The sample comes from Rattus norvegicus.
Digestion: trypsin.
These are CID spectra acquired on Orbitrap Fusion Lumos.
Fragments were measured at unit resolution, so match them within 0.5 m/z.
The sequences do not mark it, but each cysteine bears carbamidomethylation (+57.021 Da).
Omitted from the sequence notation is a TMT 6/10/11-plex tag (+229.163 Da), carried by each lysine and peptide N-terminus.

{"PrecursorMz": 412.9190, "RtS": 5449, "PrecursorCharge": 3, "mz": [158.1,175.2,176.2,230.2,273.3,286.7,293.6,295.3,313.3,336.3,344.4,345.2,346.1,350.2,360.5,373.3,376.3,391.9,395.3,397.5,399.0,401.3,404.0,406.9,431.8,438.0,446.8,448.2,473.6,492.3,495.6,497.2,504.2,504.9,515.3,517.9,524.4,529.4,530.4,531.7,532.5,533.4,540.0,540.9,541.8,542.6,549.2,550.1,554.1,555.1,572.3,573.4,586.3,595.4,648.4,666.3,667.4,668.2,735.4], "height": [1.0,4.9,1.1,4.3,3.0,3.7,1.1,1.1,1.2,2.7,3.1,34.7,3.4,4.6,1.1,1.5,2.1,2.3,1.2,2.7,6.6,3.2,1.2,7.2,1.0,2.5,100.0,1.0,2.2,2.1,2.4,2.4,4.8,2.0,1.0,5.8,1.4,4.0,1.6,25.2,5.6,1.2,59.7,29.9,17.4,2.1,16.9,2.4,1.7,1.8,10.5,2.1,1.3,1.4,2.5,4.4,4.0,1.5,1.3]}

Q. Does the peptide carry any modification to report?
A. No, there is none to report.

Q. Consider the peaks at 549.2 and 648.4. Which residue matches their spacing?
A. The distance between the peaks is 99.2, which fits the residue mass of valine (V), 99.1.

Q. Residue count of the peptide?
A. The peptide has 7 residues.

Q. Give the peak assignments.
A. 446.8 is y6++, 345.2 is b1, 531.7 is b6++, 549.2 is b3, 572.3 is y3-NH3, 175.2 is y1, 648.4 is b4, 550.1 is b3 iso1, 492.3 is b2, 573.4 is y3-NH3 iso1

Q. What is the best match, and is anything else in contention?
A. {"DFGVGKR": "99%"}

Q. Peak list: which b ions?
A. b1, b2, b3, b4 and b6.